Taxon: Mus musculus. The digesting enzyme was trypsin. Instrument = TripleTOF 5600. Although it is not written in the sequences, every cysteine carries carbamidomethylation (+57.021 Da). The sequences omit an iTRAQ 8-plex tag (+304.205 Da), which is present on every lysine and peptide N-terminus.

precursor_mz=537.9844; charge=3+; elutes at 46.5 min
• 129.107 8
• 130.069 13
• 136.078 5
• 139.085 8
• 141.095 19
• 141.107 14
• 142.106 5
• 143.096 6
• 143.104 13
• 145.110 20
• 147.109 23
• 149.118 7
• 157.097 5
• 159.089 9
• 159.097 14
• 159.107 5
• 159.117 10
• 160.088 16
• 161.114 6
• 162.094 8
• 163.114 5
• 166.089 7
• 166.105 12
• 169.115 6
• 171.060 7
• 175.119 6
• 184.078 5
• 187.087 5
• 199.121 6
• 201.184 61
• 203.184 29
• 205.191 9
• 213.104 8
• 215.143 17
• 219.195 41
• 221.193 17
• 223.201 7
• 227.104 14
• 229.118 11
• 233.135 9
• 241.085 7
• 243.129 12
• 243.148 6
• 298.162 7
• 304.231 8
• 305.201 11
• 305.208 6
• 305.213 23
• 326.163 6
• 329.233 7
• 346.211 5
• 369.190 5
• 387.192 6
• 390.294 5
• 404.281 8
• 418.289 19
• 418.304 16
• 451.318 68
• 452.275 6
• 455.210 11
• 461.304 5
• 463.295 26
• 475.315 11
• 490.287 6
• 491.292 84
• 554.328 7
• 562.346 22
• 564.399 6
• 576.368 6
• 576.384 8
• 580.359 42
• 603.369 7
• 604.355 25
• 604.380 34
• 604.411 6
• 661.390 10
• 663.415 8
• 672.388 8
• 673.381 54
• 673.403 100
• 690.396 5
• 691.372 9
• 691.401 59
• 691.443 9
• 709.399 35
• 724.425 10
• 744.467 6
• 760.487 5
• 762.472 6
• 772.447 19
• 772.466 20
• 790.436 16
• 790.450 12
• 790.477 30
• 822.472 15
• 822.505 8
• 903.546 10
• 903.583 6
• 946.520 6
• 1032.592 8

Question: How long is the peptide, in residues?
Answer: 8 amino acid residues.

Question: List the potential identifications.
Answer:
  WLSVLEEK - 0.90

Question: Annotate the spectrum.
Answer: y1 = 451.318 | y2 = 580.359 | y3 = 709.399 | y4 = 822.472 | b1 = 491.292 | b2 = 604.380 | b3 = 691.401 | b4 = 790.477 | b5 = 903.546 | b6 = 1032.592 | y2-18 = 562.346 | y5-18^2 = 452.275 | b3-18 = 673.403 | b4-18 = 772.466 | a1 = 463.295 | a2 = 576.384 | a3 = 663.415 | imm W = 159.089 | cleaved tag = 305.213

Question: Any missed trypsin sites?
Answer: It has none.

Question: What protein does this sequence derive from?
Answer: Acetoacetyl-CoA synthetase (Aacs, Q9D2R0), residues 384 to 391.

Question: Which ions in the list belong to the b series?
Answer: b1, b2, b3, b4, b5 and b6.

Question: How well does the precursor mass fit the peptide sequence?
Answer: Error -11.1 ppm vs. calculated m/z 537.9904.